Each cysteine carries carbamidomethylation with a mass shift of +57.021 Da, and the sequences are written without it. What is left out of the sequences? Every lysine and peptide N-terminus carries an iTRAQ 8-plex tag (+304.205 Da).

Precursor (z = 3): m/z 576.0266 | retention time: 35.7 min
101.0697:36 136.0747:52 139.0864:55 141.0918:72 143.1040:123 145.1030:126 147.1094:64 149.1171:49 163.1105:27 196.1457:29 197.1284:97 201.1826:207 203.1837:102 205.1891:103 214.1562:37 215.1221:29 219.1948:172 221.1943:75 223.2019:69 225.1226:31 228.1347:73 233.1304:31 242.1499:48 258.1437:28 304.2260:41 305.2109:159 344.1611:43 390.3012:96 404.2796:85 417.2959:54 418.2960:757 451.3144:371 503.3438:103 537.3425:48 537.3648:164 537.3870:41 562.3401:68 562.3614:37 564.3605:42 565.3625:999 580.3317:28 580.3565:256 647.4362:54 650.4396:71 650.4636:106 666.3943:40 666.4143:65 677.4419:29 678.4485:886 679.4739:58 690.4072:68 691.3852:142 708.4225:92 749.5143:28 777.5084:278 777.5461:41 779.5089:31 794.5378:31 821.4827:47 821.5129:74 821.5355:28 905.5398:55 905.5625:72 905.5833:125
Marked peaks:
101.0697: immonium Q
214.1562: QL-CO internal
228.1347: VQ internal
242.1499: QL internal
305.2109: whole tag
390.3012: a1
418.2960: b1
451.3144: y1
537.3648: a2
562.3401: y2-H2O
565.3625: b2
580.3565: y2
650.4636: a3
678.4485: b3
690.4072: y3-H2O
691.3852: y3-NH3
708.4225: y3
777.5084: b4
821.5129: y4
905.5833: b5
Best hit: LFLVQLQEK
Match confidence: 99%
PTMs: only the fixed ones; Calculated monoisotopic mass: 1725.0650 Da; Precursor error: -4.1 ppm; Backbone bonds with an ion: 8 of 8; Protein match: Cleavage and polyadenylation specificity factor subunit 5 (NUDT21, A0ABI7W0Y5); Residues whose order the peaks leave open: none

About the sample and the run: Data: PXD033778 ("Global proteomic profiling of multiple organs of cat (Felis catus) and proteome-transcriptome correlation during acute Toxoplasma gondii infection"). Origin (species): Felis catus. Cats were orally infected with Toxoplasma gondii PRU cysts or given PBS, and six organs were harvested on day 7 post-infection. iTRAQ 8-plex proteomics compared infected and control cats in each organ. Experimental condition: time: 7 days post-infection. Proteolysis: trypsin. The spectra were recorded on TripleTOF 5600.